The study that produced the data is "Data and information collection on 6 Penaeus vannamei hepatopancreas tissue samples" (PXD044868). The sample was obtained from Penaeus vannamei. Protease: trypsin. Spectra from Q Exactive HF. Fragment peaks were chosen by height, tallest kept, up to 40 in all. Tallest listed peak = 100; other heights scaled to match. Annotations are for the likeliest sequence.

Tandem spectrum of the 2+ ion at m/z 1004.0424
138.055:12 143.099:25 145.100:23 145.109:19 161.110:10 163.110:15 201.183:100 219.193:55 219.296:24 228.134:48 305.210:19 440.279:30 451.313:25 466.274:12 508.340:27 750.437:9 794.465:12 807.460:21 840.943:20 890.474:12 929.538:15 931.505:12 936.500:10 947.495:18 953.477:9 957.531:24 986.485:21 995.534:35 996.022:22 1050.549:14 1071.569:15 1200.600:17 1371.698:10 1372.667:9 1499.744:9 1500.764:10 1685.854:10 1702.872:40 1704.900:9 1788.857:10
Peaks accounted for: 305.210 (cleaved tag), 451.313 (y1), 508.340 (y2), 750.437 (y4), 794.465 (b4), 807.460 (y5), 929.538 (a5), 936.500 (y6), 957.531 (b5), 995.534 (prec-17^2), 1050.549 (y7), 1071.569 (b6), 1200.600 (b7), 1371.698 (b9), 1499.744 (b10)
Assignment: [+304.2054]-INVYYNEGNQGK[+304.2054]
Match probability: 99%
Modified residues: an iTRAQ 8-plex tag on the N-terminus and an iTRAQ 8-plex tag on K12
Monoisotopic mass: 2006.0683 Da
Intensity explained: 31%
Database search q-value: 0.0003
Measured neutral mass: 2006.070 Da
Order not fixed by the main ion series: I1-Y4